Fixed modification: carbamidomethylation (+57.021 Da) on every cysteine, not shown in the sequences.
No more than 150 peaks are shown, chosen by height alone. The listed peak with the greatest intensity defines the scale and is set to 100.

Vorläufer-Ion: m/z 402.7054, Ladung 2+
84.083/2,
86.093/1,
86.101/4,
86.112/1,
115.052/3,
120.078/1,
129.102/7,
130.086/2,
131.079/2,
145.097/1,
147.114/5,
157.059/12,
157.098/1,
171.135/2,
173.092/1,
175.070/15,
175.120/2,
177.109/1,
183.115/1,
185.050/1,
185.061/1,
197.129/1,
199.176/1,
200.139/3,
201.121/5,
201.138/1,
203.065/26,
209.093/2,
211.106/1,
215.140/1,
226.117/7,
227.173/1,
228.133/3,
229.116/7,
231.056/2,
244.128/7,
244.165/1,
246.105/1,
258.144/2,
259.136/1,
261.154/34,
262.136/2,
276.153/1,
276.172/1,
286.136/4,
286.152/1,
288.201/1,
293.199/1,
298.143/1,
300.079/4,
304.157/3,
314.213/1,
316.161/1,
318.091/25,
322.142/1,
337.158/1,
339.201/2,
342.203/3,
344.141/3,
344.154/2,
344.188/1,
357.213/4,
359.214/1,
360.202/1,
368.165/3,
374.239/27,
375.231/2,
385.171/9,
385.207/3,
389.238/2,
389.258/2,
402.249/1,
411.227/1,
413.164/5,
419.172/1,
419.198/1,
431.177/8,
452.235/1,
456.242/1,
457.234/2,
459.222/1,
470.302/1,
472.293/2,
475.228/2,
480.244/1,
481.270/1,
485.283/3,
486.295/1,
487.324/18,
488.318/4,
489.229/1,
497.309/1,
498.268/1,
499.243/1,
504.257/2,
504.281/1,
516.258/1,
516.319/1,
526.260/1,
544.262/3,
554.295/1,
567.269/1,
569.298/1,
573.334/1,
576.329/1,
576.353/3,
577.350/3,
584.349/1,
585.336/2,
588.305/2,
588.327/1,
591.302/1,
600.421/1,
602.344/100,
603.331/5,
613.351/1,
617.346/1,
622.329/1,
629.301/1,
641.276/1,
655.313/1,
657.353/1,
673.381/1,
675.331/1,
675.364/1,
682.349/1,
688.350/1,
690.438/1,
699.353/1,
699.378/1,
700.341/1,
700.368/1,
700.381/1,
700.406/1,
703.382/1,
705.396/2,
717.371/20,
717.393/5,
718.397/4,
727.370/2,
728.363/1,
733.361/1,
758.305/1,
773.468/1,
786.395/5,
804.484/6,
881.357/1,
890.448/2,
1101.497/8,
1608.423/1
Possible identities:
1. SDDLINK	99%
Modified residues: none; Molecular formula: C33H57N9O14; Theoretical neutral mass: 803.4025 Da; Precursor error: -7.8 ppm; Share of listed intensity explained: 62%; Backbone bonds with an ion: 6 of 6; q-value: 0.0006; Protein match: CagA protein (cagA, Q9RM03); Residues: 91-97
Peaks accounted for: y5 602.34 | y2 261.15 | y3 374.24 | b2 203.07 | b3 318.09 | y6 717.37 | y4 487.32 | a2 175.07 | b4 431.18 | y2-NH3 244.13 | y1-H2O 129.10 | internal-DL 229.12 | b4-H2O 413.16 | internal-DL-CO 201.12 | y1 147.11 | b3-H2O 300.08 | y3-NH3 357.21 | internal-IN 228.13 | internal-DLI 342.20 | internal-DDL 344.14 | b5 544.26 | internal-IN-CO 200.14 | y5-NH3 585.34 | y1-NH3 130.09 | y6-NH3 700.34 | internal-LI 227.17 | y4-NH3 470.30 | y6-H2O 699.35 | y5-H2O 584.35 | y4^2 244.17 | internal-DLIN 456.24 | b6-NH3 641.28

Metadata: Conditions of this sample: organism: Helicobacter pylori. Protein cleavage by trypsin.